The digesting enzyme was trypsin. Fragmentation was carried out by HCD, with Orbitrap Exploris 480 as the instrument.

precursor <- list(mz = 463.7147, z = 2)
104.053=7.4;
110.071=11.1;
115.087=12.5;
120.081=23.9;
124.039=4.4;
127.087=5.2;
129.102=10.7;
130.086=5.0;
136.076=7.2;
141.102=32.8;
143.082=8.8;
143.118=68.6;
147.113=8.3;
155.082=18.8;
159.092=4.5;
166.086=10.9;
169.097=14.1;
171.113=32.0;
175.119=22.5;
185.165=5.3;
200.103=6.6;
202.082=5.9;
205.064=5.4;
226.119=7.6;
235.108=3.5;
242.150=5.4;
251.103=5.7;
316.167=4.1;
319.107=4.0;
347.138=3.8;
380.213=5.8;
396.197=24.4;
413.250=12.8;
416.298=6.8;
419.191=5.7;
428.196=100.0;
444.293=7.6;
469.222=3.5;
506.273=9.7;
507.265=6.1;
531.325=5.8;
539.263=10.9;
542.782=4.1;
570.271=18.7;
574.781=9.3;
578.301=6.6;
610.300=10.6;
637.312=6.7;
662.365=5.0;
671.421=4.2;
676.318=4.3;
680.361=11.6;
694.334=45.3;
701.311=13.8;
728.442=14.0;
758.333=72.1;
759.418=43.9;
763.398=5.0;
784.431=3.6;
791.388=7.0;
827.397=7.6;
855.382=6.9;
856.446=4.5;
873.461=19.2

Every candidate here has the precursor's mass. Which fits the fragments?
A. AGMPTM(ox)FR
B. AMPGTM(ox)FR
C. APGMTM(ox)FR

Answer: C
Matches (b and y ions) = 5 for A, 5 for B and 9 for C.

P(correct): 99%
Matched peaks:
imm(M) 104.05
imm(F) 120.08
a2 141.10
b2 169.10
y1 175.12
b3 226.12
y7-CH4SO^2 396.20
y7-H2O^2 419.19
y7^2 428.20
y3 469.22
y4-CH4SO 506.27
y4 570.27
y5-CH4SO 637.31
y6-CH4SO 694.33
y5 701.31
y6 758.33
y7-CH4SO 791.39
y7 855.38
Further peaks fit a co-eluting peptide: AVAAGM(ox)NPMDLKR, charge 3, m/z 463.90; its peaks: b2 171.11, b3 242.15, y3 416.30, y4 531.33, y5 662.37, y6 759.42, y7 873.46